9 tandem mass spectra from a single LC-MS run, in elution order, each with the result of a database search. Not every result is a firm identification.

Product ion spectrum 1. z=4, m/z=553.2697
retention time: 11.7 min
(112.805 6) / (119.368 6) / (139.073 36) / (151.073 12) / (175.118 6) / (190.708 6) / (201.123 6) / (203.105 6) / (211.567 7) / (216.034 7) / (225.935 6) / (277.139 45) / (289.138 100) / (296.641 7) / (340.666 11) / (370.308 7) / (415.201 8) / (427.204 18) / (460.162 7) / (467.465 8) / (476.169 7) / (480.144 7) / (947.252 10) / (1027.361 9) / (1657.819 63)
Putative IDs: no peptide assigned

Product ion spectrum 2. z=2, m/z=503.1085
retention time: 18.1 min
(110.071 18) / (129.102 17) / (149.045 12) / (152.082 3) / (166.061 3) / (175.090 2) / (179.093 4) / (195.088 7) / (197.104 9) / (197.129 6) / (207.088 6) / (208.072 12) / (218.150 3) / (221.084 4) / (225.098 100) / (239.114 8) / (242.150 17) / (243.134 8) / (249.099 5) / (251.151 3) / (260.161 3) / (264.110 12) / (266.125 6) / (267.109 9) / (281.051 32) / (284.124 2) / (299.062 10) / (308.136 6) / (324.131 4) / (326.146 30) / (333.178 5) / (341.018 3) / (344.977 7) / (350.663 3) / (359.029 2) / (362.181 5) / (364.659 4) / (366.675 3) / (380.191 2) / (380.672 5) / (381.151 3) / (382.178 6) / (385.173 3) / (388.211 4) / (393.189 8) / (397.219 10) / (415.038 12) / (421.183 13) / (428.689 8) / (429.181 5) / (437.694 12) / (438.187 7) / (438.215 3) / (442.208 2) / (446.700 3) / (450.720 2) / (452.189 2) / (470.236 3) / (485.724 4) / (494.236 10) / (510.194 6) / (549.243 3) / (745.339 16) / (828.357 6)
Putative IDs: no peptide assigned

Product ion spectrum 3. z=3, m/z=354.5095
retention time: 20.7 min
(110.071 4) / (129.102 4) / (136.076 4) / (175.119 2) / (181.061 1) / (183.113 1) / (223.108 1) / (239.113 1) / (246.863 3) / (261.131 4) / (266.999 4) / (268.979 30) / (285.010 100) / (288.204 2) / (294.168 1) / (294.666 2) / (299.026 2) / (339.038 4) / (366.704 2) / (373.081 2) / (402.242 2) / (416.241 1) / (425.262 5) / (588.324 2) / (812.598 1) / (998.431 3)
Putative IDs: {"SQNGSYHRI": "fairly high"}
Mods: none | Protein: Nuclear pore membrane glycoprotein 210 (NUP210, Q8TEM1) | Taxon: Homo sapiens
Assigned peaks: 425.262 y3, 110.071 imm(H), 136.076 imm(Y), 588.324 y4, 294.666 y4 2+, 288.204 y2

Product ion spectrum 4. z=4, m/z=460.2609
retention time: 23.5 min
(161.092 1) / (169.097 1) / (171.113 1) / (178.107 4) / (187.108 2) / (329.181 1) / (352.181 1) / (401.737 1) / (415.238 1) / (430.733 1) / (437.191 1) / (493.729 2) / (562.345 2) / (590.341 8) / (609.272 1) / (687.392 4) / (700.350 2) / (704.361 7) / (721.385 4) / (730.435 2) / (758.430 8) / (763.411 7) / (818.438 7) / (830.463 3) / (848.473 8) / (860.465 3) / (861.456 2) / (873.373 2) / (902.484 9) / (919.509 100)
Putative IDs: unknown

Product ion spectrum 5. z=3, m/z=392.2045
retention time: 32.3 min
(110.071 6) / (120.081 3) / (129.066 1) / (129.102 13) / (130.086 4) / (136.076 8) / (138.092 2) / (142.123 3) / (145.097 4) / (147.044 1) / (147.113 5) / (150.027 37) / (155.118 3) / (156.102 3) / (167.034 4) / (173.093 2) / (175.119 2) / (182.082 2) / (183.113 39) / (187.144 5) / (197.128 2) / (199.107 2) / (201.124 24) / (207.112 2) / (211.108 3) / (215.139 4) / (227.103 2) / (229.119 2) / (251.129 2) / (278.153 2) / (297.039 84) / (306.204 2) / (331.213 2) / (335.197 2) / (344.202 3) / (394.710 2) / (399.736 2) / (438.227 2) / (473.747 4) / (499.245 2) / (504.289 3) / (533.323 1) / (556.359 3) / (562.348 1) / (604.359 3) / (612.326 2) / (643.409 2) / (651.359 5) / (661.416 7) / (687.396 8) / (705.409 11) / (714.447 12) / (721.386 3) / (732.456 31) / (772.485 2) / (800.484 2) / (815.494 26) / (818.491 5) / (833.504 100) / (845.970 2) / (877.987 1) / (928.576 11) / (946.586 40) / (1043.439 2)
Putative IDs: {"DIASHFSNKR": "fairly high"}
Mods: none | Protein: Activity-dependent neuroprotector homeobox protein (ADNP, Q9H2P0) | Taxon: Homo sapiens
Assigned peaks: 201.124 a2, 110.071 imm(H), 651.359 y5, 473.747 y8 2+, 504.289 y4, 211.108 b2-H2O, 120.081 imm(F), 394.710 y6 2+, 175.119 y1, 438.227 y7 2+, 229.119 b2

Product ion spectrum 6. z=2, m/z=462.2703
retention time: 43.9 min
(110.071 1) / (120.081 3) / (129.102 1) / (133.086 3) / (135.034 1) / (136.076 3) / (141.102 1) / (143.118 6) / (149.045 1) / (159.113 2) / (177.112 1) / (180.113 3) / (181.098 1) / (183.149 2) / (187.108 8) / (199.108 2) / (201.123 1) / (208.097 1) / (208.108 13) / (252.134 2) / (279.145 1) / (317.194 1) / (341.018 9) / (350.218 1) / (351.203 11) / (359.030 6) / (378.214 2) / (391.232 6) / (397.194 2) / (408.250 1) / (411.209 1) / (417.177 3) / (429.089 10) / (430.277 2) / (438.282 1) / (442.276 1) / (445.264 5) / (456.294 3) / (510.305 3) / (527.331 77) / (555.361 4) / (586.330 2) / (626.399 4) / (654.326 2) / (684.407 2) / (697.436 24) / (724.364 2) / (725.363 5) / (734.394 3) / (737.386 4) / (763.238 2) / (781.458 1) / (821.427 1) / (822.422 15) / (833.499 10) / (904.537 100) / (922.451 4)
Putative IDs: {"EPGLALPAR": "low"}
Assigned peaks: 527.331 y5, 697.436 y7, 456.294 y4, 510.305 y5-NH3, 199.108 a2, 438.282 y4-H2O
Likely also present: QPAVPLARA/2 at m/z 461.78, with 317.194 y3, 430.277 y4, 626.399 y6, 833.499 b8

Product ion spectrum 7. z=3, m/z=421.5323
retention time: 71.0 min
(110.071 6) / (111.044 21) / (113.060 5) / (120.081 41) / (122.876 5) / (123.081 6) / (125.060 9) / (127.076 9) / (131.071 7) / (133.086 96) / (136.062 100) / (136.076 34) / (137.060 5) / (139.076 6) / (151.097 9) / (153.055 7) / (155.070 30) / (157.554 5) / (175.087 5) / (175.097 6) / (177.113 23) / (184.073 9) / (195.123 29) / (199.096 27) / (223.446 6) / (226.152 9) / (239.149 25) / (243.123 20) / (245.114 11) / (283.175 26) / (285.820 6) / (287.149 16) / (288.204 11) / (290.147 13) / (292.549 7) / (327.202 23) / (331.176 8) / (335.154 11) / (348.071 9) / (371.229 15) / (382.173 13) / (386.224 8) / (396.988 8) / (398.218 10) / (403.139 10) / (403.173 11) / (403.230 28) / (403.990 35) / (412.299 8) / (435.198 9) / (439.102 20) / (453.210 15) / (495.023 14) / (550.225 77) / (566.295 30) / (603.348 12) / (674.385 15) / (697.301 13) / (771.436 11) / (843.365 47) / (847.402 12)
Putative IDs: {"YRDDFYDRL": "fairly high"}
Mods: none | Protein: RNA-binding protein Raly (RALY, Q9UKM9) | Taxon: Homo sapiens
Assigned peaks: 550.225 b4, 120.081 imm(F), 136.076 imm(Y), 566.295 y4, 403.230 y3, 697.301 b5, 288.204 y2, 435.198 b3

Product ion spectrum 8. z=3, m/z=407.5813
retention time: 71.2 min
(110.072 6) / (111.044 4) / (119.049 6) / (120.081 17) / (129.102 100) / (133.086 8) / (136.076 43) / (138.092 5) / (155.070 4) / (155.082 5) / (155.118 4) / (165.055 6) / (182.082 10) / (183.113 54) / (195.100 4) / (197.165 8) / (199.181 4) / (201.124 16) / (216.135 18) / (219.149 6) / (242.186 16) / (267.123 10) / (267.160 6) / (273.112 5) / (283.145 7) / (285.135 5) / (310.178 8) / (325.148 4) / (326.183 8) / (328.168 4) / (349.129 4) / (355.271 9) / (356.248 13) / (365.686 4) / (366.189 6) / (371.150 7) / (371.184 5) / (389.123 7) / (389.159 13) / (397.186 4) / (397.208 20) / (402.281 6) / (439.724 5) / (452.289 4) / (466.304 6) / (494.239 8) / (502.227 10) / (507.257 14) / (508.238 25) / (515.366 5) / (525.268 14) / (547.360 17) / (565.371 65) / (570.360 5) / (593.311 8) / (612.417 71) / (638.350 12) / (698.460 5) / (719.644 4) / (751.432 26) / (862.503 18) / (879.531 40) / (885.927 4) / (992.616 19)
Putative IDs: {"EVIKLLQSKY": "high"}
Mods: none | Protein: N-acylneuraminate-9-phosphatase (NANP, Q8TBE9) | Taxon: Homo sapiens
Assigned peaks: 565.371 b5-H2O, 136.076 imm(Y), 879.531 y7, 751.432 y6, 508.238 y4-NH3, 397.208 y3, 992.616 y8, 862.503 y7-NH3, 201.124 a2, 507.257 y4-H2O, 525.268 y4, 638.350 y5, 182.082 y1, 355.271 internal IKL, 310.178 y2, 452.289 b4-H2O

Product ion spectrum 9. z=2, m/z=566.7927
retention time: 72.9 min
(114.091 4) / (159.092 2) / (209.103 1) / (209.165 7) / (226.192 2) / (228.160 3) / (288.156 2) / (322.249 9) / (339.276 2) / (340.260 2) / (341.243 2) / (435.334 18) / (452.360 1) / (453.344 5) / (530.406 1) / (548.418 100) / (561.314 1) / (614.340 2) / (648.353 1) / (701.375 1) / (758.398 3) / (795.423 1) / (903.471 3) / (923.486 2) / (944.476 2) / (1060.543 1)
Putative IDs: no confident match

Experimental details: Material from Homo sapiens was analysed. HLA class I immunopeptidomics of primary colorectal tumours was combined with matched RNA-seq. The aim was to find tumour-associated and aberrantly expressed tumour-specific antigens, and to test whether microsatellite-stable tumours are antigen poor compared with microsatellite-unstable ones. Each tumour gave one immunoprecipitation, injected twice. Conditions of this sample: material: primary tumor tissue (colon); clinical group: colorectal adenocarcinoma; extract: HLA class I peptides (W6/32 immunoprecipitation). The samples were not digested with a protease. These spectra were measured on Orbitrap Ascend.